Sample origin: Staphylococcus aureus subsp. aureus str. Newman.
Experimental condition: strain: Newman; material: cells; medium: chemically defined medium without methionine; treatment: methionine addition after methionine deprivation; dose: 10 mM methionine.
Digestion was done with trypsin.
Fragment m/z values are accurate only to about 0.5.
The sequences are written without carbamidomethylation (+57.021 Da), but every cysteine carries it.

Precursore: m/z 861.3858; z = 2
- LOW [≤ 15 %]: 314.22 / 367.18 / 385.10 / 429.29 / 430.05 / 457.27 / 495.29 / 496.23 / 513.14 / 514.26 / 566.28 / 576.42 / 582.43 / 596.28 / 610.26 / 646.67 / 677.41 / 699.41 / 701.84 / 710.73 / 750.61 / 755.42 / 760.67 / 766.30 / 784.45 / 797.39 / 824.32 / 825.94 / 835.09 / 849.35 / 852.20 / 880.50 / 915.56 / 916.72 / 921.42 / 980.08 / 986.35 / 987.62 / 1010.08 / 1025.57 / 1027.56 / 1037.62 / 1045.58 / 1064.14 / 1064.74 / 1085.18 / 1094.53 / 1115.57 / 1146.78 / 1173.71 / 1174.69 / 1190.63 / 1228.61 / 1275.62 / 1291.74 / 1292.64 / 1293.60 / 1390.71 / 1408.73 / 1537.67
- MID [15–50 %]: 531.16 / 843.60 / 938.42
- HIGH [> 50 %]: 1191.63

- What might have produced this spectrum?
  DGEQTPGVNFTFDER(+10.01)
Confidence: firm

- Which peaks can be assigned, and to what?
  y2 (314.22), y3 (429.29), y4 (576.42), y5 (677.41), y6 (824.32), y7 (938.42), y9 (1094.53), y10 (1191.63), y10^2+ (596.28), y11 (1292.64), b5 (531.16), b8 (784.45), b10 (1045.58), b13 (1408.73), b14 (1537.67), y10-17 (1174.69), b5-18 (513.14), b6-18 (610.26), b8-18 (766.30), b9-18 (880.50), b10-18 (1027.56)